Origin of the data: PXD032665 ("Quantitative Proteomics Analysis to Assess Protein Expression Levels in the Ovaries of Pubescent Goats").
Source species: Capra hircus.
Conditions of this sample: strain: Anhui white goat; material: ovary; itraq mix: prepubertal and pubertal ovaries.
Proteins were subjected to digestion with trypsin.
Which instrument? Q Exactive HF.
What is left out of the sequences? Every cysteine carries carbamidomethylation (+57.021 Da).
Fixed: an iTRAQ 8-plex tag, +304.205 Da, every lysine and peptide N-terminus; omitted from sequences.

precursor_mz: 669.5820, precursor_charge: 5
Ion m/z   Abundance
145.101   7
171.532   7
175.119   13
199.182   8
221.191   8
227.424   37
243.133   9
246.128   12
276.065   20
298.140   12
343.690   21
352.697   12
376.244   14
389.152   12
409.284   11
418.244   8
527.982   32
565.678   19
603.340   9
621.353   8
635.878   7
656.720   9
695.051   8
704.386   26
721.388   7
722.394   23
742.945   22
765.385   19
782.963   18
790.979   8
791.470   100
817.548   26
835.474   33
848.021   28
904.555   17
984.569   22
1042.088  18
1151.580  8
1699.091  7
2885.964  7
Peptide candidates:
#1 ASGTTLLEALDCILPPTRPTDKPLR 0.99
Intensity explained: 70% | Cleavages seen: 12 of 24 | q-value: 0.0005 | Peptide ends: one end was not made by the enzyme | Residues whose order the peaks leave open: S2-T4, L7-L10, P16-D21, K22-L24
Fragment matches: 791.470 = y11²⁺, 835.474 = b6, 527.982 = y11³⁺, 848.021 = y12²⁺, 704.386 = b5-H2O, 817.548 = y4, 722.394 = b5, 742.945 = y10²⁺, 984.569 = y14²⁺, 276.065 = int DC, 565.678 = y12³⁺, 782.963 = y11-NH3²⁺, 1042.088 = y15²⁺, 904.555 = y13²⁺, 376.244 = b1, 175.119 = y1, 409.284 = y4²⁺, 603.340 = b4-H2O, 243.133 = int LE, 656.720 = y14³⁺, 695.051 = y15³⁺, 621.353 = b4